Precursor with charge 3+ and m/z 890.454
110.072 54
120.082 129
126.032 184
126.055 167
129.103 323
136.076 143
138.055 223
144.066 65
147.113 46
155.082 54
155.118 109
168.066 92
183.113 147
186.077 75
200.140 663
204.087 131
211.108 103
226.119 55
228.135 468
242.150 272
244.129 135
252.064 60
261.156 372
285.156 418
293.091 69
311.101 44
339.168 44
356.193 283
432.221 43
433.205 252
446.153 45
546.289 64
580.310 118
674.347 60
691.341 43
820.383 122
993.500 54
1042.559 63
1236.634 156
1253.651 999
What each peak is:
147.11	y1 +K
261.16	y2 +N
433.21	y4 +GN[Deamidated]
546.29	y5 +I
674.35	y6 +Q
1042.56	y10
1253.65	y12 +PN
228.14	b2 +NL
285.16	b3 +G
356.19	b4 +A
129.10	y1-H2O
244.13	y2-NH3
1236.63	y12-NH3
211.11	b2-NH3
339.17	b4-NH3
580.31	b6-NH3
200.14	a2
155.08	internal-GP
242.15	internal-LQ
446.15	internal-TNDD
120.08	imm F
Proposed peptide: NLGALQFTNDDKVPNGPTLQIGN[Deamidated]NK
Conf.: 0.85
Other candidates: something else [0.15]
Calculated monoisotopic mass: 2668.3457 Da
Bond coverage: 10 of 24
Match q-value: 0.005
Neutral mass: 2668.340 Da
Residues the ladder does not order: N1-L2, L5-V13, P14-N15, G16-L19, G22-N23

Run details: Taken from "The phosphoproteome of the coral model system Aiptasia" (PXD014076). Species of origin: Exaiptasia diaphana. Phosphoproteomics of the sea anemone Aiptasia comparing aposymbiotic (symbiont-free) and symbiotic anemones. Cleavage enzyme: trypsin. These are deconvoluted peaks, so an ion of higher charge, the precursor included, can appear at its 1+ m/z.